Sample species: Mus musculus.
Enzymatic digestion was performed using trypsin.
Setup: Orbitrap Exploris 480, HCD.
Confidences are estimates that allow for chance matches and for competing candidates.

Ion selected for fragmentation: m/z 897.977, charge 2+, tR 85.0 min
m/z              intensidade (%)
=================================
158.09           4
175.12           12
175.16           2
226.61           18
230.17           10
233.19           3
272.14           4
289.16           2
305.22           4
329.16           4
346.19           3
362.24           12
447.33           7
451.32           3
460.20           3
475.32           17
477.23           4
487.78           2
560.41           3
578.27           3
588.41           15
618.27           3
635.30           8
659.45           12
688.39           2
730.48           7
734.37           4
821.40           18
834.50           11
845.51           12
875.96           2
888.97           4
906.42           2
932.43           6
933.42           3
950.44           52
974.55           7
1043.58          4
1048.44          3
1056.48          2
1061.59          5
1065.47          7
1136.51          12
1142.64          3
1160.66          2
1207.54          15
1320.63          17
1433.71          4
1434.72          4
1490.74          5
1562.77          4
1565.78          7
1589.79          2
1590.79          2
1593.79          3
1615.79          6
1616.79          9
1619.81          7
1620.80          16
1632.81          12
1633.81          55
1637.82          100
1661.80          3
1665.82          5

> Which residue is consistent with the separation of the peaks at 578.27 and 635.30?
Observed 57.03, residue mass 57.02, matched to glycine (G).

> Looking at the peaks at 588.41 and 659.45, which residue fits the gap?
The interval measures 71.04 and matches alanine (A), residue mass 71.04.

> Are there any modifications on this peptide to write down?
Yes, a TMTpro tag on the N-terminus.

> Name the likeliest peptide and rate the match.
(+304.21)-GILAADESVGTMGNR (confident)

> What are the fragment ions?
158.09 y1-NH3, 175.12 y1, 272.14 y2-NH3, 289.16 y2, 305.22 whole tag, 329.16 y3-NH3, 346.19 y3, 362.24 b1, 447.33 a2, 460.20 y4-NH3, 475.32 b2, 477.23 y4, 560.41 a3, 578.27 y5, 588.41 b3, 618.27 y6-NH3, 635.30 y6, 659.45 b4, 730.48 b5, 734.37 y7, 821.40 y8, 845.51 b6, 888.97 parent-H2O++, 932.43 y9-H2O, 933.42 y9-NH3, 950.44 y9, 974.55 b7, 1043.58 b8-H2O, 1048.44 y10-NH3, 1061.59 b8, 1065.47 y10, 1136.51 y11, 1142.64 b9-H2O, 1160.66 b9, 1207.54 y12, 1320.63 y13, 1433.71 y14, 1434.72 y14 isotope

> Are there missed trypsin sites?
No missed cleavages.

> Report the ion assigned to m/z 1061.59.
The peak at m/z 1061.59 is b8: the first 8 residues (GILAADES), charge 1+.

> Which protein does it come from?
Fructose-bisphosphate aldolase B (Aldob, Q91Y97), residues 29 to 43.